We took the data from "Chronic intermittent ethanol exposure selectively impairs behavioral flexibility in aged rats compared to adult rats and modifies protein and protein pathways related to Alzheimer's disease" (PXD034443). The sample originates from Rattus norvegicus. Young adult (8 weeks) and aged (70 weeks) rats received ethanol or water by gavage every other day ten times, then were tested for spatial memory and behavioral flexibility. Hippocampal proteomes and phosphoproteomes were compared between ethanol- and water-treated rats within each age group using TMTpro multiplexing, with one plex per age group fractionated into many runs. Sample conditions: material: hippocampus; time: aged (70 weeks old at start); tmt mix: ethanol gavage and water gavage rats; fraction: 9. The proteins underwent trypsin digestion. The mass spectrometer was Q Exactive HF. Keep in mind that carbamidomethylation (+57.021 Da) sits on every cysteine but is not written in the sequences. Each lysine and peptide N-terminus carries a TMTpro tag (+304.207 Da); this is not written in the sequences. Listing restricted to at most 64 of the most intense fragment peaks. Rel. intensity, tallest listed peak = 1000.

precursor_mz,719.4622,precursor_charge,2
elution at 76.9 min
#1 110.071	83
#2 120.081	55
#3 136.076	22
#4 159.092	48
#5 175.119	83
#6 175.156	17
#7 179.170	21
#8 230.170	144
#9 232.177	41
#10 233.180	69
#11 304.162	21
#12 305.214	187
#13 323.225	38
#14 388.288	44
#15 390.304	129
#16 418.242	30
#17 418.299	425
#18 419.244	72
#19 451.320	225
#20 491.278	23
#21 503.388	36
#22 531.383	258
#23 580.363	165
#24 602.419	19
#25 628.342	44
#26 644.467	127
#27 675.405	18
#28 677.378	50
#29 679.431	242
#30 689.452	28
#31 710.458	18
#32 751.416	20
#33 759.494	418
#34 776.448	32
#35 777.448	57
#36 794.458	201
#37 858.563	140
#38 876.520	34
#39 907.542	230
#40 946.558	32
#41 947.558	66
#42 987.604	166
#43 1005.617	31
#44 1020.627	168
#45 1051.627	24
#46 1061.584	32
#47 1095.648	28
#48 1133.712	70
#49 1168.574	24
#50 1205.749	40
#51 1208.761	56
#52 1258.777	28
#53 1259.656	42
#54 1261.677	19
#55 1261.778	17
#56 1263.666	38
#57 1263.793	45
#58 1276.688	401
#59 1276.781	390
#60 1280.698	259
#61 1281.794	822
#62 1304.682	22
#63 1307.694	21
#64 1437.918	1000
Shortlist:
1. LILDVEK (almost certain, 99%)
PTMs: only the fixed ones
Error: -0.1 ppm
Cleavages seen: 6 of 6
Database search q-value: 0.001
Organism: Rattus norvegicus
Neutral mass: 1436.910 Da
Explained peaks: 451.320 is y1; 580.363 is y2; 679.431 is y3; 794.458 is y4; 907.542 is y5; 1020.627 is y6; 418.299 is b1; 531.383 is b2; 644.467 is b3; 759.494 is b4; 858.563 is b5; 987.604 is b6; 776.448 is y4-H2O; 390.304 is a1; 503.388 is a2; 710.458 is precursor-H2O++; 1437.918 is precursor; 305.214 is cleaved tag